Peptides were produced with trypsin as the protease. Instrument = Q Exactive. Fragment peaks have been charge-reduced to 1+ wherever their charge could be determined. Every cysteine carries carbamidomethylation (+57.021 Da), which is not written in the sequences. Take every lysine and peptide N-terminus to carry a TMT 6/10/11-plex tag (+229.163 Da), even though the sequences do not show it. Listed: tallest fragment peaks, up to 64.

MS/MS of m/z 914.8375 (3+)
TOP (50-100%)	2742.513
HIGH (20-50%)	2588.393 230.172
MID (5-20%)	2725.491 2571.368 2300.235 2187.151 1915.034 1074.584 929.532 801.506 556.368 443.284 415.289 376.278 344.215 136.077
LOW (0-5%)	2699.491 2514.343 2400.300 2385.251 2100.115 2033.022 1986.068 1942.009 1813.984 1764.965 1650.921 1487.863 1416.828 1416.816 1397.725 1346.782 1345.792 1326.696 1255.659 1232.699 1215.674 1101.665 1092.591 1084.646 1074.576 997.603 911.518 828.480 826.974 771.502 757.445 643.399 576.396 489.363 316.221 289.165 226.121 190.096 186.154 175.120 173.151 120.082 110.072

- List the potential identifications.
  NVLSNATYYAALMSGRPQSLK
Estimated probability: 99%

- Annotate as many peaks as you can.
  136.077 = immonium Y, 226.121 = int(PQ), 230.172 = cleaved tag, 316.221 = a1, 344.215 = b1, 376.278 = y1, 415.289 = a2, 443.284 = b2, 489.363 = y2, 556.368 = b3, 576.396 = y3, 643.399 = b4, 757.445 = b5, 801.506 = y5, 828.480 = b6, 911.518 = b7-H2O, 929.532 = b7, 997.603 = y7-NH3, 1074.576 = b8-H2O, 1084.646 = y8-NH3, 1092.591 = b8, 1101.665 = y8, 1215.674 = y9-NH3, 1232.699 = y9, 1255.659 = b9, 1326.696 = b10, 1345.792 = y10, 1397.725 = b11, 1416.816 = y11, 1487.863 = y12, 1650.921 = y13, 1813.984 = y14, 1915.034 = y15, 1942.009 = b16, 1986.068 = y16, 2100.115 = y17, 2187.151 = y18, 2300.235 = y19, 2742.513 = prec

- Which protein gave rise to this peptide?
  Lytic transglycosylase domain-containing protein (H16_A0250, Q0KF19), residues 613 to 633.

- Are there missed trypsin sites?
  None.

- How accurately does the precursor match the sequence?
  Since the calculated m/z is 914.8386, the error works out to -1.2 ppm.

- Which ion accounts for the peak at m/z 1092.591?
  m/z 1092.591 = b8; the first 8 residues (NVLSNATY), charge 1+.